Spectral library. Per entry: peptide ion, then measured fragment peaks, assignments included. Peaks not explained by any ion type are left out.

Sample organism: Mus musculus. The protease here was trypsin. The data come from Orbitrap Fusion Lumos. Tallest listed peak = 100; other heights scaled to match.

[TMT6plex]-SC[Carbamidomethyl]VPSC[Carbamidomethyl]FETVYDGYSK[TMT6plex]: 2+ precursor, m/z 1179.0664
    (120.08, 4) "F immonium"
    (133.04, 6) "C(cam) immonium"
    (136.08, 4) "Y immonium"
    (157.10, 2) "internal-PS-28"
    (167.08, 1) "internal-PS-18"
    (185.09, 3) "internal-PS"
    (230.17, 82) "whole tag"
    (232.11, 3) "internal-C[Carbamidomethyl]V-28"
    (248.07, 3) "internal-SC[Carbamidomethyl]"
    (260.11, 1) "internal-C[Carbamidomethyl]V"
    (277.12, 3) "internal-FE"
    (279.10, 1) "internal-YD"
    (280.11, 5) "internal-C[Carbamidomethyl]F-28"
    (289.21, 12) "a1"
    (308.11, 4) "internal-C[Carbamidomethyl]F"
    (317.20, 33) "b1"
    (327.11, 11) "internal-PSC[Carbamidomethyl]-18"
    (336.12, 2) "internal-YDG"
    (345.12, 10) "internal-PSC[Carbamidomethyl]"
    (360.16, 2) "internal-FET-18"
    (376.28, 19) "y1"
    (378.17, 1) "internal-FET"
    (395.14, 2) "internal-SC[Carbamidomethyl]F"
    (437.15, 4) "internal-C[Carbamidomethyl]FE"
    (449.24, 55) "a2"
    (459.22, 11) "b2-18"
    (463.31, 22) "y2"
    (477.23, 100) "b2"
    (492.19, 5) "internal-PSC[Carbamidomethyl]F"
    (548.31, 59) "a3"
    (576.30, 39) "b3"
    (621.23, 6) "internal-PSC[Carbamidomethyl]FE"
    (626.37, 8) "y3"
    (665.38, 2) "y4-18"
    (673.36, 2) "b4"
    (683.39, 43) "y4"
    (722.28, 3) "internal-PSC[Carbamidomethyl]FET"
    (732.39, 2) "a5"
    (742.38, 1) "b5-18"
    (760.39, 5) "b5"
    (798.42, 8) "y5"
    (892.42, 6) "a6"
    (920.42, 5) "b6"
    (961.48, 13) "y6"
    (1039.49, 2) "a7"
    (1060.55, 5) "y7"
    (1067.49, 4) "b7"
    (1161.60, 3) "y8"
    (1168.53, 2) "a8"
    (1196.53, 4) "b8"
    (1269.58, 2) "a9"
    (1279.57, 2) "b9-18"
    (1280.57, 2) "b9-18 isotope"
    (1290.64, 2) "y9"
    (1297.58, 3) "b9"
Confidence: 0.99